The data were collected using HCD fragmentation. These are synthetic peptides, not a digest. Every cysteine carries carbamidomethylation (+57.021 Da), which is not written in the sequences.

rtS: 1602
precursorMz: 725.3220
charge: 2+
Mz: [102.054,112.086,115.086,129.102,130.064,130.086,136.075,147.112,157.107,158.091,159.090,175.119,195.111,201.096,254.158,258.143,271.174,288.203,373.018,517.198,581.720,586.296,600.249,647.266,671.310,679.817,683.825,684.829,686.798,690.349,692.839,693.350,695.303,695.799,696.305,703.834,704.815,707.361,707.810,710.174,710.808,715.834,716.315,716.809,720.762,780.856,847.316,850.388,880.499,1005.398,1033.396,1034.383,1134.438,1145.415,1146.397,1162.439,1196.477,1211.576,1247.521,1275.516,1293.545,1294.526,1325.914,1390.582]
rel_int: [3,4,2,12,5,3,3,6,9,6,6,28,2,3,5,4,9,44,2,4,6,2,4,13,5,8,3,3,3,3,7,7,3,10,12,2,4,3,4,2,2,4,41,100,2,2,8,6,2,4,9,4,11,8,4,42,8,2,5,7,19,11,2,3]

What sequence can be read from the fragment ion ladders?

Taking the precursor at m/z 725.3220 with its charge of 2+, we get a neutral mass of 1448.629 Da.

y series, read from the C-terminus, starting from water plus a proton (19.018):
y1 175.119: +156.101 = R
y2 288.203: +113.084 = L/I
y(n) 690.349: +402.146 = a gap, not read here
y(n) 850.388: +160.039 = C(+57.02)
y(n) 1196.477: +346.089 = a gap, not read here
y(n) 1293.545: +97.068 = P
How far from the last y ion to MH+? 156.09 = R

We read the b series from the N-terminus, starting from a proton (1.007):
b2 254.158: +253.151 = a mass that would fit P + R
b(n) 600.249: +346.091 = a mass that would fit C(+57.02) + W
b(n) 847.316: +247.067 = a mass that would fit C(+57.02) + S
b(n) 1033.396: +186.080 = W
b(n) 1162.439: +129.043 = E
b(n) 1275.516: +113.077 = L/I
MH+ minus water minus the last b ion: 156.11 = R

Across the two ladders, b 847.316 to the complement of y 690.349: 87.02 = S

Reading, N- to C-terminus: RP(346.091 Da)CSWELR (unresolved stretches are given as masses). Leu and Ile weigh the same, so both are written L.

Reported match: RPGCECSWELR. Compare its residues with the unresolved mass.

GC[+57.0215]E weighs 346.095, for the gap of 346.091.
Peptide mass: 1448.629 Da (calculated).

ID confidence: confident, 99%
Assignments: y(1) 175.119, y(2) 288.203, y(5) 690.349, y(6) 850.388, y(9) 1196.477, y(10) 1293.545, y(10)^2+ 647.266, b(2) 254.158, b(5) 600.249, b(7) 847.316, b(8) 1033.396, b(8)^2+ 517.198, b(9) 1162.439, b(9)^2+ 581.720, b(10) 1275.516, y(1)-H2O 157.107, y(1)-NH3 158.091, y(2)-NH3 271.174, y(4)-NH3 586.296, b(9)-NH3 1145.415, a(8) 1005.398, a(9) 1134.438, a(10) 1247.521, precursor-H2O^2+ 716.315, precursor-NH3^2+ 716.809, Imm-E 102.054, Imm-R-NH3 112.086, Imm-W 159.090